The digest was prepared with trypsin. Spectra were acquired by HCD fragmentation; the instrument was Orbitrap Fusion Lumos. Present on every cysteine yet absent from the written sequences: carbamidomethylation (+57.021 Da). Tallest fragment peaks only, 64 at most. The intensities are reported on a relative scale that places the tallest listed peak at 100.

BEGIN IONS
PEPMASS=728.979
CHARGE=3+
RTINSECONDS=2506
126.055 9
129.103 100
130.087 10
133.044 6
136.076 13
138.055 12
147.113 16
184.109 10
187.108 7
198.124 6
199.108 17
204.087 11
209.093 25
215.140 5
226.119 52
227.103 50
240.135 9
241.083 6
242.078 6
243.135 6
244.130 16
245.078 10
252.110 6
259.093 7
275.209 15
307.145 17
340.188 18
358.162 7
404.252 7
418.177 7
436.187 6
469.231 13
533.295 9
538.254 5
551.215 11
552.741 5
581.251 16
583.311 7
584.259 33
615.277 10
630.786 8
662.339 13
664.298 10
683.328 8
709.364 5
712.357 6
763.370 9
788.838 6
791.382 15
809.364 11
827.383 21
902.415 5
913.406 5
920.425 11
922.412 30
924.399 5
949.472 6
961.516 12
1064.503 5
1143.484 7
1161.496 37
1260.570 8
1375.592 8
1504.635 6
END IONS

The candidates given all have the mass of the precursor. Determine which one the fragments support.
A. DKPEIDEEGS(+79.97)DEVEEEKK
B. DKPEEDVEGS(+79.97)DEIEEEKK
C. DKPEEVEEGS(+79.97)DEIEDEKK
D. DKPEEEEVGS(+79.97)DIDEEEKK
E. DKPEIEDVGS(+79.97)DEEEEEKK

Choose E, DKPEIEDVGS(+79.97)DEEEEEKK.

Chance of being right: 0.99
What each peak is:
y_1: 147.113
y_2: 275.209
y_3: 404.252
y_4: 533.295
y_5: 662.339
y_6: 791.382
y_7: 920.425
b_2: 244.130
b_5: 583.311
b_6: 712.357
b_7: 827.383
y_1-H2O: 129.103
y_1-NH3: 130.087
y_7-H2O: 902.415
y_9-H3PO4^2: 552.741
y_10-H3PO4: 1161.496
y_10-H3PO4^2: 581.251
y_11-H3PO4: 1260.570
y_11-H3PO4^2: 630.786
y_12-H3PO4: 1375.592
y_13-H3PO4: 1504.635
y_16-H3PO4^2: 922.412
b_2-H2O: 226.119
b_2-NH3: 227.103
b_7-H2O: 809.364
b_11-H3PO4^2: 584.259
internal EI-CO: 215.140
internal EE-H2O: 241.083
internal EI: 243.135
internal ED: 245.078
internal EE: 259.093
internal PEI: 340.188
internal IED: 358.162
internal PEIE: 469.231
internal PEIEDV: 683.328